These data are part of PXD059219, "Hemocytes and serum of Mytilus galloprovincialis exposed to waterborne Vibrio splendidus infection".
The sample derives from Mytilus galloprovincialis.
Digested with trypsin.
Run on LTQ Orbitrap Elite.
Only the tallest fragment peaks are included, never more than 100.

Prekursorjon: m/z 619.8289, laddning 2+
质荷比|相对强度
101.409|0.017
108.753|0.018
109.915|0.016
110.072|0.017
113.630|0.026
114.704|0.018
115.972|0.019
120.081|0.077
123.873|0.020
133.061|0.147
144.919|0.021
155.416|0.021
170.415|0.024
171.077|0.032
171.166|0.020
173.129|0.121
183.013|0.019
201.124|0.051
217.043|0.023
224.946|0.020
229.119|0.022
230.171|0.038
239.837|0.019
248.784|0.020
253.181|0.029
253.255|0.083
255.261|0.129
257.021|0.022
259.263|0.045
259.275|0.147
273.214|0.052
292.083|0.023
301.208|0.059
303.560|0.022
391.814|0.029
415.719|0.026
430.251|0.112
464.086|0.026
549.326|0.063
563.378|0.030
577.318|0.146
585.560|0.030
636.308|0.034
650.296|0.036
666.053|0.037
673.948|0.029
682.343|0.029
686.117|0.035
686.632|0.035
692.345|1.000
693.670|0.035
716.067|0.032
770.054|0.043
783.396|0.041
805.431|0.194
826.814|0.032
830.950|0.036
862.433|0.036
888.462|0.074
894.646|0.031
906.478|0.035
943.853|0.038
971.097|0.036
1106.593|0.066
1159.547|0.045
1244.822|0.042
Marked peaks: b4 = 692.345 | b5 = 805.431 | y1 = 133.061 | b3 = 577.318 | internal SL-CO = 173.129 | b2 = 430.251 | imm F = 120.081 | b6-H2O = 888.462 | b8 = 1106.593 | a3 = 549.326 | b1 = 301.208 | a1 = 273.214 | internal SL = 201.124 | tag ion = 230.171 | b6 = 906.478 | y2-NH3 = 229.119
Best match: [TMT6plex]-AEFDLTSLN
Chance of being right: 99%
Also possible: nothing close
Formula: C52[13C]4H88N11[15N]O19 | Intensity explained: 57% | Cleavages seen: 7 of 8 | Neutral mass: 1237.643 Da | Cleavage: one end was not made by the enzyme | Order taken from the database: S7-L8